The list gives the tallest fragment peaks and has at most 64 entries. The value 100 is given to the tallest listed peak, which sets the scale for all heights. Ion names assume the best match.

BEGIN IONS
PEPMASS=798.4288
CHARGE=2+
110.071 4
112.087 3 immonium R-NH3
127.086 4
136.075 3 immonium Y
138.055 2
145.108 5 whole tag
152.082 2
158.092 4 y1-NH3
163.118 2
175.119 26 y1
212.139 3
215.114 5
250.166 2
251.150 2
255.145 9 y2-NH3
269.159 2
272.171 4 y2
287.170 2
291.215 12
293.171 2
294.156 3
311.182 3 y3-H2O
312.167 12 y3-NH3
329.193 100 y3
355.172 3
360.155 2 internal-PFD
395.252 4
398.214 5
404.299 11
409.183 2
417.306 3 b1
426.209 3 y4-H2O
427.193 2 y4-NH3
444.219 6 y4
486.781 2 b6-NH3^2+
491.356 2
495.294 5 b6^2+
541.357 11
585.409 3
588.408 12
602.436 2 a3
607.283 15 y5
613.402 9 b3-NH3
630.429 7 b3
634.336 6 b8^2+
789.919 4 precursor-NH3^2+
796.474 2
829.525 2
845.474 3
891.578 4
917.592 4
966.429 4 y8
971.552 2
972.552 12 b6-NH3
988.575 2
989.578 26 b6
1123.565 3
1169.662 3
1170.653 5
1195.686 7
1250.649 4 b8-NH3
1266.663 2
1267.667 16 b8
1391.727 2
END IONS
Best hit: [iTRAQ4plex]-K[iTRAQ4plex]GRPFDYN[Deamidated]GPR
Reliability: 0.99
PTMs: an iTRAQ 4-plex tag on the N-terminus, an iTRAQ 4-plex tag on K1 and deamidation on N8
Calculated monoisotopic mass: 1594.8460 Da
Error: -1.8 ppm
Explained intensity: 67%
Backbone bonds with an ion: 7 of 10
From protein: Protein disulfide-isomerase A4 (Pdia4, P08003)
Protein positions: 253-263
Organism: Mus musculus
Neutral mass: 1594.843 Da
Order not shown by the fragments: G2-R3, P4-D6

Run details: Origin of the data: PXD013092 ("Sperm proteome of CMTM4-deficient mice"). The sample material stems from Mus musculus. Recorded for this sample: material: sperm; itraq mix: Cmtm4 knockout and wild type. Protease: trypsin. The instrument used was Q Exactive.